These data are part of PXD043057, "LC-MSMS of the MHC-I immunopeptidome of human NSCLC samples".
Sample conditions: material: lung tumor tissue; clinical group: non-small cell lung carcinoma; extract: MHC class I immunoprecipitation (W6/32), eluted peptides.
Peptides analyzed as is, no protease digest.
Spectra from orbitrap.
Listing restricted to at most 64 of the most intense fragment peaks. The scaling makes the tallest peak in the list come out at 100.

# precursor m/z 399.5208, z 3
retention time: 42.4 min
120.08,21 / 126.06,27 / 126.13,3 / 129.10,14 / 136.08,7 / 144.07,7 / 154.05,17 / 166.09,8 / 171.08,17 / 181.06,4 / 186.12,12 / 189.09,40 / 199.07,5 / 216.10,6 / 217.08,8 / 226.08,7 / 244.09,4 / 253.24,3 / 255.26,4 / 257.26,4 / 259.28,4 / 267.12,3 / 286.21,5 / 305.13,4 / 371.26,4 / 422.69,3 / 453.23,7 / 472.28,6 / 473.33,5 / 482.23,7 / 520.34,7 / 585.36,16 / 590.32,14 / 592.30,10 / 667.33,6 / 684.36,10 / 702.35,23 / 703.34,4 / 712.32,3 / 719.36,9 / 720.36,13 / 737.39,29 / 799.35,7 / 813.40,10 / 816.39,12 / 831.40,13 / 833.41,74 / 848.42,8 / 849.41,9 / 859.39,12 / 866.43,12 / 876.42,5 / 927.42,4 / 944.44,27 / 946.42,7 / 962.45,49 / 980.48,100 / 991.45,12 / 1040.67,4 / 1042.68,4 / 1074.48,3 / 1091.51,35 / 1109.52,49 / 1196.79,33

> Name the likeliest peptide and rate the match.
SENEQRRMF
Certainty: 99%

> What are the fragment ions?
y7 at 980.48, y8 at 1109.52, a2 at 189.09, y8-H2O at 1091.51, y5 at 737.39, F immonium at 120.08, y5-NH3 at 720.36, y6 at 866.43, y4-NH3 at 592.30, y6-NH3 at 849.41, y1 at 166.09, b2 at 217.08, y6-H2O at 848.42, y3 at 453.23, internal EN-H2O at 226.08, y7-NH3 2+ at 482.23, internal EN-CO at 216.10, b2-H2O at 199.07, internal EN at 244.09

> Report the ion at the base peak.
m/z 980.48 represents y7, namely the last 7 residues (NEQRRMF), charge 1+.

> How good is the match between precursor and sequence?
The theoretical value, m/z 399.5207, yields a relative error of +0.1 ppm.

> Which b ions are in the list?
b2.